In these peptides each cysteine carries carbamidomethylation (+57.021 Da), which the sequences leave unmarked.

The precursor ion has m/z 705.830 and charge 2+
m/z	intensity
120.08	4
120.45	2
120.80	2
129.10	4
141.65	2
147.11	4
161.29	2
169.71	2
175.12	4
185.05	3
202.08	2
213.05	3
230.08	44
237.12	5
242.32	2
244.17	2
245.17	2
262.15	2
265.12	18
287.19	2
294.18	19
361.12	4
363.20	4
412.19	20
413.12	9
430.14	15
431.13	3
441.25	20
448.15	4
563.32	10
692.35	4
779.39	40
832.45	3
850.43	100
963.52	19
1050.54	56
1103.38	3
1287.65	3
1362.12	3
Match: DNMSIASESITSR, probability 0.99
Elemental formula: C55H95N17O24S | Share of listed intensity explained: 70% | Cleavages seen: 10 of 12 | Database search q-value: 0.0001 | From protein: LIM domain-containing protein jub (LOC113493261, A0A7E5VF89) | Location: 405-417 | Neutral mass: 1409.645 Da
Peaks accounted for:
120.08	4	none
120.45	2	none
120.80	2	none
129.10	4	none
141.65	2	none
147.11	4	none
161.29	2	none
169.71	2	none
175.12	4	y1
185.05	3	none
202.08	2	a2
213.05	3	b2-NH3
230.08	44	b2
237.12	5	none
242.32	2	none
244.17	2	none
245.17	2	none
262.15	2	y2
265.12	18	none
287.19	2	none
294.18	19	none
361.12	4	b3
363.20	4	y3
412.19	20	none
413.12	9	none
430.14	15	b4-H2O
431.13	3	b4-NH3
441.25	20	none
448.15	4	b4
563.32	10	y5
692.35	4	y6
779.39	40	y7
832.45	3	none
850.43	100	y8
963.52	19	y9
1050.54	56	y10
1103.38	3	none
1287.65	3	none
1362.12	3	none

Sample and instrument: Species listed for the study: Spodoptera frugiperda and Trichoplusia ni. Sample conditions: strain: High Five; material: cells; extract: tryptic peptides, high pH reversed-phase prefractionated; method: MaxQuant Andromeda peak list, HCD FTMS. Protease used: trypsin. These are deconvoluted peaks, so an ion of higher charge, the precursor included, can appear at its 1+ m/z.